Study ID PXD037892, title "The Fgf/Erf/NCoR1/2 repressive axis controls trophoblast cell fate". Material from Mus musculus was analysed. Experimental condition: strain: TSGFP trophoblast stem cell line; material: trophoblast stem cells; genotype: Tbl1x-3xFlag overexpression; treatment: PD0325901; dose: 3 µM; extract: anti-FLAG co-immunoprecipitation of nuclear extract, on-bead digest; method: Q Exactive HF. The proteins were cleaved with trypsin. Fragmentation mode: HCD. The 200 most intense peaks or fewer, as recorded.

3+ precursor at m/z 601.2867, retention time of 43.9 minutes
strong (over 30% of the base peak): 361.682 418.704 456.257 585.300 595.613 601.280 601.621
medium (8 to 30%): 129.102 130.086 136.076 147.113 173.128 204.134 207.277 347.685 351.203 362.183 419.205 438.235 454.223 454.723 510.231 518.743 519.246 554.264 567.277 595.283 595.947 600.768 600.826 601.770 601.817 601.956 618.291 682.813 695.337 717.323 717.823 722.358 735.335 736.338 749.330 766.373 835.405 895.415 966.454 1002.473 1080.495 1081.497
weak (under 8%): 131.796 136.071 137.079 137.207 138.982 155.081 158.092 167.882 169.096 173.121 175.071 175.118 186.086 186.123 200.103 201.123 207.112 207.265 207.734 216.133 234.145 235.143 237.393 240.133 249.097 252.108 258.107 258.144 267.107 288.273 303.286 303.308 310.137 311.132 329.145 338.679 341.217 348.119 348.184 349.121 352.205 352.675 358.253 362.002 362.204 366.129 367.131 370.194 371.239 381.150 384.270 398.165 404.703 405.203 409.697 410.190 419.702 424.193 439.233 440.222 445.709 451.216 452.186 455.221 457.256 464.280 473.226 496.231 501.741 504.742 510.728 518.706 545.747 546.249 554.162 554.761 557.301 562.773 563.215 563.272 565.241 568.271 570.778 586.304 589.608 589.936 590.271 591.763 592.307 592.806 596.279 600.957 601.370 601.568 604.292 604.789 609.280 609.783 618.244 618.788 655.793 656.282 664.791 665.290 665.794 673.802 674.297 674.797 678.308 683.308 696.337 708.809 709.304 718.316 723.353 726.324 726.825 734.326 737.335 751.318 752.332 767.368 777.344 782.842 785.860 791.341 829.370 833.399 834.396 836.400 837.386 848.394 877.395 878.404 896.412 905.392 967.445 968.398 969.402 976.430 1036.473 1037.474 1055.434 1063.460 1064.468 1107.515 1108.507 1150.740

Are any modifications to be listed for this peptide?
None to report.

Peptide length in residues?
It has 16 residues.

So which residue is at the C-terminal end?
It is lysine (K).

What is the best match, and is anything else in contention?
RAIDEHNAEAQESFGK
Chance of being right: 99%

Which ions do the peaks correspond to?
129.102: y1-H2O
130.086: y1-NH3
147.113: y1
158.092: int(NA-CO)
186.086: int(NA)
186.123: y2-H2O
200.103: int(AQ)
204.134: y2
249.097: int(EH-H2O)
252.108: int(HN)
258.107: int(QE)
267.107: int(EH)
311.132: int(EAQ-H2O)
329.145: int(EAQ)
351.203: y3
352.205: y3 isotope
352.675: b6-H2O^2+
361.682: b6^2+
362.183: b6^2+ isotope
381.150: int(EHN)
409.697: b7-H2O^2+
410.190: b7-NH3^2+
418.704: b7^2+
419.205: b7^2+ isotope
438.235: y4
439.233: b4-NH3
445.709: b8-NH3^2+
452.186: int(EHNA)
454.223: b8^2+
454.723: b8^2+ isotope
455.221: b8^2+ 2nd isotope
456.257: b4
457.256: b4 isotope
510.231: b9-NH3^2+
510.728: b9-NH3^2+ isotope
518.743: b9^2+
519.246: b9^2+ isotope
545.747: b10-NH3^2+
546.249: b10-NH3^2+ isotope
554.264: b10^2+
554.761: b10^2+ isotope
557.301: a5
567.277: y5
568.271: b5-NH3
585.300: b5
586.304: b5 isotope
595.283: precursor-H2O^3+
595.613: precursor-NH3^3+
595.947: precursor-NH3^3+ isotope
596.279: precursor-NH3^3+ 2nd isotope
609.280: y11^2+
609.783: b11-NH3^2+
618.291: b11^2+
618.788: b11^2+ isotope
664.791: y12-H2O^2+
665.290: y12-H2O^2+ isotope
665.794: y12-H2O^2+ 2nd isotope
673.802: y12^2+
678.308: y6-NH3
682.813: b12^2+
683.308: b12^2+ isotope
695.337: y6
696.337: y6 isotope
717.323: b13-H2O^2+
717.823: b13-H2O^2+ isotope
722.358: b6
726.324: b13^2+
726.825: b13^2+ isotope
766.373: y7
895.415: y8
896.412: y8 isotope
966.454: y9
1036.473: b9
1037.474: b9 isotope
1063.460: y10-NH3
1064.468: y10-NH3 isotope
1080.495: y10
1081.497: y10 isotope
1107.515: b10

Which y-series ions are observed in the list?
y1, y2, y3, y4, y5, y6, y7, y8, y9, y10, y11 and y12.

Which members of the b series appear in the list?
b4, b5, b6, b7, b8, b9, b10, b11, b12 and b13.

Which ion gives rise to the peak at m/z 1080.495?
m/z 1080.495, ion y10, the last 10 residues (NAEAQESFGK), charge 1+.